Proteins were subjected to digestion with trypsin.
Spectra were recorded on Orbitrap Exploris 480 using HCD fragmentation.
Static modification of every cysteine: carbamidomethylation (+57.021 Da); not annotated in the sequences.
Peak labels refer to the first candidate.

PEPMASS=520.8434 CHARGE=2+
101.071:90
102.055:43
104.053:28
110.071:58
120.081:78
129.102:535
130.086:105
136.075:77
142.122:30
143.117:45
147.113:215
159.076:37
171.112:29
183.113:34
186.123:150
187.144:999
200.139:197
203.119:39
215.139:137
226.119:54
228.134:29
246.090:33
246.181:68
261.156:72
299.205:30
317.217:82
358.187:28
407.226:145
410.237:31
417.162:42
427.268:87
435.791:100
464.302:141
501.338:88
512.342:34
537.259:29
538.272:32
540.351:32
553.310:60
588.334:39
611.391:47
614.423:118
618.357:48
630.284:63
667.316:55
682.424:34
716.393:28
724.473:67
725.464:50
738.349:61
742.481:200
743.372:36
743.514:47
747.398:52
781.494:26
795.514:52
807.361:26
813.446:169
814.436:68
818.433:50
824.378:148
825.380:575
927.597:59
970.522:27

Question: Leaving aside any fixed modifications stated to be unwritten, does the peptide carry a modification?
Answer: No reportable modification.

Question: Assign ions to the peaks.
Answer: 147.113 y1, 246.181 y2, 317.217 y3, 501.338 y5, 614.423 y6, 742.481 y7, 435.791 y8^2, 927.597 y9, 464.302 y9^2, 171.112 b2, 299.205 b3, 427.268 b4, 540.351 b5, 611.391 b6, 724.473 b7, 795.514 b8, 129.102 y1-18, 130.086 y1-17, 410.237 b4-17, 143.117 a2, 101.071 Q immonium

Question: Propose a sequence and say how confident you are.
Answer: LGKQIAIAVK, near certain